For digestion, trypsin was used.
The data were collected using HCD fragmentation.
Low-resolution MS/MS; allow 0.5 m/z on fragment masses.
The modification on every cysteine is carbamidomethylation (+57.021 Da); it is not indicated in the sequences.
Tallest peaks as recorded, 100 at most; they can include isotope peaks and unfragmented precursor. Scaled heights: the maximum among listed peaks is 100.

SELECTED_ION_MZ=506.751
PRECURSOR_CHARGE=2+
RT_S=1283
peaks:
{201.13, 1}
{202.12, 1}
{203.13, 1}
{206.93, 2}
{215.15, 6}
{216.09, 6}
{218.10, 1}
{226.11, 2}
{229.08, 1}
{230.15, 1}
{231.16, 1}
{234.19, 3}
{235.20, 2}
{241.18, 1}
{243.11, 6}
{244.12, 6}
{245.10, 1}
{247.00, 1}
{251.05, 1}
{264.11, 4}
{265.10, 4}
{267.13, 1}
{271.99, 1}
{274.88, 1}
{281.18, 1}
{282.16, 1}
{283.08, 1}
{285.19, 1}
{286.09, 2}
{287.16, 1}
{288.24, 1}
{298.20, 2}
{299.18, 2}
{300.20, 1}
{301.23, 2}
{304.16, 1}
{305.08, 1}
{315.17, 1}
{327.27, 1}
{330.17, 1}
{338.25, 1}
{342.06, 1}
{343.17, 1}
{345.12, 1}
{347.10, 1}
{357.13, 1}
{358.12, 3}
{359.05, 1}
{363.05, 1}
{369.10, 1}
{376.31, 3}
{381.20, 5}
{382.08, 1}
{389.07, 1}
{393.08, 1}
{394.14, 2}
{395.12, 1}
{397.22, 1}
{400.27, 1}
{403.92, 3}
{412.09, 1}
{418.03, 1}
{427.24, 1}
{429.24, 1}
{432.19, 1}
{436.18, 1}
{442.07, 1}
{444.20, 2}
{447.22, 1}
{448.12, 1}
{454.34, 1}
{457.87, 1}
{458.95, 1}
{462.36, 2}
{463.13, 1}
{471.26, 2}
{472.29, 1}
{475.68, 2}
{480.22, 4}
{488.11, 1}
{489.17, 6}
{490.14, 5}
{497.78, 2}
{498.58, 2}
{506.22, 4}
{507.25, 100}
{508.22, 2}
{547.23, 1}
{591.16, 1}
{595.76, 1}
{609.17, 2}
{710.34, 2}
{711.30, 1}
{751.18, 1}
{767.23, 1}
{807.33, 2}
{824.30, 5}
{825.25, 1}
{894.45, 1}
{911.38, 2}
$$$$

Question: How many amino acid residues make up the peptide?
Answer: 9 residues long.

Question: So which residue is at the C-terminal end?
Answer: K, that is, lysine.

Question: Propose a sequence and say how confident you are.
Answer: TSNTEVFSK
Est. probability: 99%
Also possible: none found

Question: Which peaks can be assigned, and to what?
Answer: 824.30: y7, 381.20: y3, 480.22: y4, 234.19: y2, 497.78: prec-H2O++, 710.34: y6, 609.17: y5, 911.38: y8, 286.09: b3-NH3, 382.08: y3 M+1, 825.25: y7 M+1, 285.19: b3-H2O, 711.30: y6 M+1